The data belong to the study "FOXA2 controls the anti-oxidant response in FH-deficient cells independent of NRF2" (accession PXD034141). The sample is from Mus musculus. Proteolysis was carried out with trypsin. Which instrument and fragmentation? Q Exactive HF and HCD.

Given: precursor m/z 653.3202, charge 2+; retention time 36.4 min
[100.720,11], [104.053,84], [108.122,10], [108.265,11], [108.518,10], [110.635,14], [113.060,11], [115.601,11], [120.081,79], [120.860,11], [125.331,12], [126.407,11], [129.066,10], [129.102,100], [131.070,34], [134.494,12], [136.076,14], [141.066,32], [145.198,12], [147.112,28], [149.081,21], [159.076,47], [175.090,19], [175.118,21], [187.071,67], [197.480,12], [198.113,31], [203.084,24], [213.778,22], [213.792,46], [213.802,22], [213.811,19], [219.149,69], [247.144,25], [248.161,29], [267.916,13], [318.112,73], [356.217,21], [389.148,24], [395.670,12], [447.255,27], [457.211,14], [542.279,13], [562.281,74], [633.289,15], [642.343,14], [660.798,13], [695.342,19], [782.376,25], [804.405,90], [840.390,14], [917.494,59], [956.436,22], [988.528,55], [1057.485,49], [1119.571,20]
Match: GEMAIK(glut)DAQTK (0.90)
PTMs: glutarylation on K6
Elemental formula: C54H92N14O21S
Theoretical neutral mass: 1304.6282 Da
Share of listed intensity explained: 52%
Cleavages seen: 8 of 10
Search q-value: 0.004
Assigned peaks: 104.053 -> imm(M); 129.102 -> y1-H2O; 147.112 -> y1; 159.076 -> a2; 175.090 -> internal MA-CO; 187.071 -> b2; 203.084 -> internal MA; 248.161 -> y2; 318.112 -> b3; 356.217 -> internal IK(glut); 389.148 -> b4; 447.255 -> y4; 542.279 -> internal AIK(glut)D; 562.281 -> y5; 804.405 -> y6; 917.494 -> y7; 988.528 -> y8; 1119.571 -> y9